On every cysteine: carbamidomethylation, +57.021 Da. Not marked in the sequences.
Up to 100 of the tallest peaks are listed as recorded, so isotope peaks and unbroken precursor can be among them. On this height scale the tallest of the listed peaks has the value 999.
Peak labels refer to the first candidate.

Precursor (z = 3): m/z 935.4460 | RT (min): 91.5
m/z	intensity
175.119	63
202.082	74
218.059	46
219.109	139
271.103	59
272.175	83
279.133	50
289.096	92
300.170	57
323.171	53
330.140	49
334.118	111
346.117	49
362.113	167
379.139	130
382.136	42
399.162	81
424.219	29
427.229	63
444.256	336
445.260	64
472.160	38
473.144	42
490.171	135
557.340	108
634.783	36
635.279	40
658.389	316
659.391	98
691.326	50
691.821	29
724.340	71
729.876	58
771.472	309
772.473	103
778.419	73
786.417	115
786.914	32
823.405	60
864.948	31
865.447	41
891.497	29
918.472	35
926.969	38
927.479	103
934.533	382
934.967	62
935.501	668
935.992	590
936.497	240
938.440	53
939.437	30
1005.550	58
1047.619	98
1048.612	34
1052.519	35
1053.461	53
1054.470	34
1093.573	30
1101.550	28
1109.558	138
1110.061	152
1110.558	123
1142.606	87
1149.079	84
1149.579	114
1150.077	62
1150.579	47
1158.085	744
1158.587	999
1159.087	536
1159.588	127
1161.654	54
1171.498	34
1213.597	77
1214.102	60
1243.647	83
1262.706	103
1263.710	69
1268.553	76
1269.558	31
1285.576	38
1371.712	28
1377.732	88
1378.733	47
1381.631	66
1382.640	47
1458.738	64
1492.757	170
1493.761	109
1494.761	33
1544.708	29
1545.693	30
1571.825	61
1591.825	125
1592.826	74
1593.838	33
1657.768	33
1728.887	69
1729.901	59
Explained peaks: 175.12 is y1; 444.26 is y4; 557.34 is y5; 658.39 is y6; 771.47 is y7; 1047.62 is y9; 1161.65 is y10; 1262.71 is y11; 1377.73 is y12; 1492.76 is y13; 1591.83 is y14; 1728.89 is y15; 864.95 is y15++; 1109.56 is y19++; 1158.09 is y20++; 202.08 is b3; 362.11 is b4; 490.17 is b5; 427.23 is y4-NH3; 1052.52 is y18-NH3++; 1149.08 is y20-H2O++; 1213.60 is y21-NH3++; 472.16 is b5-H2O; 473.14 is b5-NH3; 334.12 is a4; 218.06 is GC internal; 289.10 is CQ internal; 323.17 is QPP internal; 346.12 is GCQ internal; 424.22 is PPQT internal; 724.34 is PPQTYH internal; 445.26 is y4 M+1; 659.39 is y6 M+1; 772.47 is y7 M+1; 865.45 is y15++ M+1; 1110.06 is y19++ M+1; 1110.56 is y19++ M+2; 1149.58 is y20-H2O++ M+1; 1150.08 is y20-H2O++ M+2; 1150.58 is y20-H2O++ M+3; 1158.59 is y20++ M+1; 1159.09 is y20++ M+2; 1159.59 is y20++ M+3; 1214.10 is y21-NH3++ M+1; 1263.71 is y11 M+1; 1378.73 is y12 M+1; 1493.76 is y13 M+1; 1494.76 is y13 M+2; 1592.83 is y14 M+1; 1593.84 is y14 M+2; 1729.90 is y15 M+1
Sequence: SGGCQPPQTYHVDDTNLYLTIPTAR
Conf.: high
PTMs: only the fixed ones | Elemental formula: C121H186N34O41S | Matched intensity: 61% | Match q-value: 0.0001 | From protein: Retinol-binding protein 3 (RBP3, P10745) | Species: Homo sapiens

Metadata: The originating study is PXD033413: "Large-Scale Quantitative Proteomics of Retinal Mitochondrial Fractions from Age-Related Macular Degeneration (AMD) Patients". The sample was sourced from Homo sapiens. The sample: material: retinal pigment epithelium, organelle-enriched fraction; clinical group: early AMD (Minnesota Grading System stage 2). Enzyme used for proteolysis: trypsin. For these measurements the instrument was Orbitrap Fusion Lumos.